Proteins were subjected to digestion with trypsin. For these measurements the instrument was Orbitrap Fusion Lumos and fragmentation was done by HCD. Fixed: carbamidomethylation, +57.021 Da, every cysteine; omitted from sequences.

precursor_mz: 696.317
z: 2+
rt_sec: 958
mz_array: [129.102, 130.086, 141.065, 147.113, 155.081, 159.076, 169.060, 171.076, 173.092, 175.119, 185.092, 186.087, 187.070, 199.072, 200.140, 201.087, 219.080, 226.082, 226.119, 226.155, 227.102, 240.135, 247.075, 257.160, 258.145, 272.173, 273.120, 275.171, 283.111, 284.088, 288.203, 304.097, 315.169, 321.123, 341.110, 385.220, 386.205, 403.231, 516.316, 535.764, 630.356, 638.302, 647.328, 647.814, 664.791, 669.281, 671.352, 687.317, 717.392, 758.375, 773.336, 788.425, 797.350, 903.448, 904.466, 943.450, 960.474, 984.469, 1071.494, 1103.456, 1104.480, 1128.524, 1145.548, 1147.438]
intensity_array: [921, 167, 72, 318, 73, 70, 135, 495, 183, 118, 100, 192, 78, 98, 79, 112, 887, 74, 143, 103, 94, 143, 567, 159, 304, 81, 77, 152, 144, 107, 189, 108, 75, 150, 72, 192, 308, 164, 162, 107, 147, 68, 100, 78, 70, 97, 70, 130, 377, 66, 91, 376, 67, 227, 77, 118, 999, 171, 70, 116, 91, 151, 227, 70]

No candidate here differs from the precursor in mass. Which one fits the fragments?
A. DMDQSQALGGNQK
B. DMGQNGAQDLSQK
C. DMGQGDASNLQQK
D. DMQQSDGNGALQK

DMGQGDASNLQQK, candidate C. Looking at matched b and y ions, we get 4 for A, 6 for B, 12 for C and 6 for D.

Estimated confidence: 99%
Interpreted peaks:
- 147.113: y1 +K
- 275.171: y2 +Q
- 403.231: y3 +Q
- 516.316: y4 +L
- 630.356: y5 +N
- 717.392: y6 +S
- 788.425: y7 +A
- 903.448: y8 +D
- 960.474: y9 +G
- 1145.548: y11 +GQ
- 247.075: b2 +DM
- 304.097: b3 +G
- 129.102: y1-H2O
- 130.086: y1-NH3
- 257.160: y2-H2O
- 258.145: y2-NH3
- 385.220: y3-H2O
- 386.205: y3-NH3
- 943.450: y9-NH3
- 535.764: y10-H2O++
- 1128.524: y11-NH3
- 219.080: a2
- 141.065: internal AS-H2O
- 159.076: internal AS
- 186.087: internal GQ
- 187.070: internal DA
- 273.120: internal ASN
- 315.169: internal SNL